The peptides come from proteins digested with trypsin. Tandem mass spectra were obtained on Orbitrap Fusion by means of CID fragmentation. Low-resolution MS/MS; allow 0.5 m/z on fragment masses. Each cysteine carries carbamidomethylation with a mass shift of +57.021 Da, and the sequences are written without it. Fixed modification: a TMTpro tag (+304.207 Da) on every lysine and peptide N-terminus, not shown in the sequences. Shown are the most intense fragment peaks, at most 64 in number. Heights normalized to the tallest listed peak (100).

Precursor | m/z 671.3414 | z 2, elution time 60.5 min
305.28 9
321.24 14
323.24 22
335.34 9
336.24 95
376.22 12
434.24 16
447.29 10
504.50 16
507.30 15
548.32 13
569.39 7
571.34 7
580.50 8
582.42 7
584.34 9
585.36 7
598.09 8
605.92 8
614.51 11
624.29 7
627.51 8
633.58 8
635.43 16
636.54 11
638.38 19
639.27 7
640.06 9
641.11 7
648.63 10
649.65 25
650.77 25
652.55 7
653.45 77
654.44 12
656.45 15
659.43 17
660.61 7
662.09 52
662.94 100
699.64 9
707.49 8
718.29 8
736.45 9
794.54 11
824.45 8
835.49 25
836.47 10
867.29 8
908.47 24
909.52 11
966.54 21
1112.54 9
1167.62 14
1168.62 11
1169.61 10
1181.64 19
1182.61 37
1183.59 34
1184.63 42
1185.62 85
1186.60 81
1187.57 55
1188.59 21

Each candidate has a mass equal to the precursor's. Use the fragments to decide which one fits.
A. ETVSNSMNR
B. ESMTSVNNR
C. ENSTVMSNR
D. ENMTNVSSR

Option C, ENSTVMSNR. For the b and y ions, the match counts are 5 for A, 4 for B, 13 for C and 6 for D.

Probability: 99%
Explained peaks: 376.22 (y3), 434.24 (b1), 507.30 (y4), 548.32 (b2), 635.43 (b3), 662.09 (prec-H2O²⁺), 707.49 (y6), 718.29 (b4-H2O), 736.45 (b4), 794.54 (y7), 835.49 (b5), 836.47 (b5 iso1), 908.47 (y8), 909.52 (y8 iso1), 966.54 (b6), 1167.62 (b8), 1168.62 (b8 iso1)